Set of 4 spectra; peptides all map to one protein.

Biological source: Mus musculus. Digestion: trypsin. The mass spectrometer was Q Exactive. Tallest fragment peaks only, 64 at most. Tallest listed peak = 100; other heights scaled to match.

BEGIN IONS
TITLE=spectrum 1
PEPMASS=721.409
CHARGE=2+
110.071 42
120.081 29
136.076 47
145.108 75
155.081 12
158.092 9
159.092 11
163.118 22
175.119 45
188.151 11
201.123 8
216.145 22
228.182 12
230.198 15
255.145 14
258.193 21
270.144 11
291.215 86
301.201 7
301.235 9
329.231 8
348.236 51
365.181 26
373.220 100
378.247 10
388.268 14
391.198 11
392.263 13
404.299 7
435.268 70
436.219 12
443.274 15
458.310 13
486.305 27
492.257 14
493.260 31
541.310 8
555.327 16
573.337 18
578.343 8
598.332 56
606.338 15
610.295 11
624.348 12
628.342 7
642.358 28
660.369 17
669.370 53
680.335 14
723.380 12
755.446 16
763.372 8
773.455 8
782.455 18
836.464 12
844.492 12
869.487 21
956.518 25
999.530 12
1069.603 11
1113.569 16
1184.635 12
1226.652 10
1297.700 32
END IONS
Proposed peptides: {"[iTRAQ4plex]-LDLSSLAYSGK[iTRAQ4plex]": "99%"}
Peak assignments: 291.215 y(1) | 348.236 y(2) | 435.268 y(3) | 598.332 y(4) | 669.370 y(5) | 782.455 y(6) | 869.487 y(7) | 956.518 y(8) | 1069.603 y(9) | 1184.635 y(10) | 258.193 b(1) | 373.220 b(2) | 486.305 b(3) | 573.337 b(4) | 660.369 b(5) | 773.455 b(6) | 844.492 b(7) | 555.327 b(4)-H2O | 642.358 b(5)-H2O | 755.446 b(6)-H2O | 230.198 a(1) | 458.310 a(3) | 201.123 int LS | 136.076 imm(Y) | 145.108 intact tag

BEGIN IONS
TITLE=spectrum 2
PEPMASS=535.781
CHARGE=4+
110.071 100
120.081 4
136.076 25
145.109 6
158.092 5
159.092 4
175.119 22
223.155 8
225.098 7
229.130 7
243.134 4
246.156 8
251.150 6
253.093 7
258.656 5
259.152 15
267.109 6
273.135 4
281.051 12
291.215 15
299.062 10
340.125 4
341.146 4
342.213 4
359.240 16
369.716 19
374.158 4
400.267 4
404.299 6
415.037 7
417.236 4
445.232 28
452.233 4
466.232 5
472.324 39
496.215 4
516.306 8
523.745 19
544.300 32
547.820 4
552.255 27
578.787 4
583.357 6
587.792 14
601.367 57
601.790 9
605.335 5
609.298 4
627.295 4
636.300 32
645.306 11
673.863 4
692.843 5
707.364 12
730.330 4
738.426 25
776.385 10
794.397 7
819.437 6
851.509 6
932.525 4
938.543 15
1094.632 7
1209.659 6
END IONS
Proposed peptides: {"[iTRAQ4plex]-NWVYSHDGVSLHELLAR": "99%"}
Peak assignments: 175.119 y(1) | 246.156 y(2) | 359.240 y(3) | 472.324 y(4) | 601.367 y(5) | 738.426 y(6) | 369.716 y(6)^2+ | 851.509 y(7) | 938.543 y(8) | 1094.632 y(10) | 547.820 y(10)^2+ | 1209.659 y(11) | 605.335 y(11)^2+ | 673.863 y(12)^2+ | 259.152 b(1) | 445.232 b(2) | 544.300 b(3) | 707.364 b(4) | 794.397 b(5) | 466.232 b(6)^2+ | 523.745 b(7)^2+ | 552.255 b(8)^2+ | 601.790 b(9)^2+ | 645.306 b(10)^2+ | 158.092 y(1)-NH3 | 229.130 y(2)-NH3 | 342.213 y(3)-NH3 | 583.357 y(5)-H2O | 776.385 b(5)-H2O | 636.300 b(10)-H2O^2+ | 692.843 b(11)-H2O^2+ | 417.236 a(2) | 516.306 a(3) | 223.155 int LH-CO | 225.098 int SH | 243.134 int EL | 251.150 int LH | 253.093 int HD | 267.109 int HE | 340.125 int SHD | 110.071 imm(H) | 136.076 imm(Y) | 159.092 imm(W) | 145.109 intact tag

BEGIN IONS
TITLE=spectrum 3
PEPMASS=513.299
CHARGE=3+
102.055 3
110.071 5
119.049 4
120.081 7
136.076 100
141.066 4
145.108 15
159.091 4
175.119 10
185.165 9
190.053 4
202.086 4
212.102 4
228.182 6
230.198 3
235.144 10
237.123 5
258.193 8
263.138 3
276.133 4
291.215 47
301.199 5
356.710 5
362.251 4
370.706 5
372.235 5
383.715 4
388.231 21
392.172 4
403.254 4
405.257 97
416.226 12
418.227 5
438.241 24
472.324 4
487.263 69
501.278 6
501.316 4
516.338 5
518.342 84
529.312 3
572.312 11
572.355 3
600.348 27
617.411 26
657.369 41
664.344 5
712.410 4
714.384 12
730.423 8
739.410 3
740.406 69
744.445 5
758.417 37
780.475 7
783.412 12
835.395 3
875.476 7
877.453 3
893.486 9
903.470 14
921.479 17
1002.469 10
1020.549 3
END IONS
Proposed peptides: {"[iTRAQ4plex]-LGGDLGTYVINK[iTRAQ4plex]": "99%"}
Peak assignments: 291.215 y(1) | 405.257 y(2) | 518.342 y(3) | 617.411 y(4) | 780.475 y(5) | 258.193 b(1) | 372.235 b(3) | 487.263 b(4) | 600.348 b(5) | 657.369 b(6) | 758.417 b(7) | 921.479 b(8) | 1020.549 b(9) | 388.231 y(2)-NH3 | 501.316 y(3)-NH3 | 740.406 b(7)-H2O | 903.470 b(8)-H2O | 230.198 a(1) | 572.355 a(5) | 730.423 a(7) | 893.486 a(8) | 235.144 int YV-CO | 263.138 int YV | 136.076 imm(Y) | 145.108 intact tag

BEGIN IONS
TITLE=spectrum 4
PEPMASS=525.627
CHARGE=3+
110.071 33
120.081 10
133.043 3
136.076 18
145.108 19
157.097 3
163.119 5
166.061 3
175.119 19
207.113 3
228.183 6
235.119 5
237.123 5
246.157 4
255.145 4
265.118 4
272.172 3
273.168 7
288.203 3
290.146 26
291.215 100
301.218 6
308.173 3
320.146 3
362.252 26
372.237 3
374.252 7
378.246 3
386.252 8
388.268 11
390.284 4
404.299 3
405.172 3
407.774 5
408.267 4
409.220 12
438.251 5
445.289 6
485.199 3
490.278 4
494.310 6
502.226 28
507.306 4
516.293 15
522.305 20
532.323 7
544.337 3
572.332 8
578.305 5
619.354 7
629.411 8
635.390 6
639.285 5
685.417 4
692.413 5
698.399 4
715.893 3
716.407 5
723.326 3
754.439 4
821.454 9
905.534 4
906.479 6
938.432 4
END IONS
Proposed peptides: {"[iTRAQ4plex]-QIWLSSPSSGPK[iTRAQ4plex]": "90%"}
Peak assignments: 291.215 y(1) | 388.268 y(2) | 445.289 y(3) | 532.323 y(4) | 619.354 y(5) | 716.407 y(6) | 273.168 b(1) | 386.252 b(2) | 572.332 b(3) | 685.417 b(4) | 698.399 y(6)-H2O | 754.439 b(5)-H2O | 544.337 a(3) | 145.108 intact tag

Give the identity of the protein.
Frataxin, mitochondrial (Fxn, O35943).

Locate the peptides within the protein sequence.
LGGDLGTYVINK (133-144), QIWLSSPSSGPK (150-161), NWVYSHDGVSLHELLAR (169-185), LDLSSLAYSGK (195-205).

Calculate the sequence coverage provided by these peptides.
52 of the 207 residues, or 25%.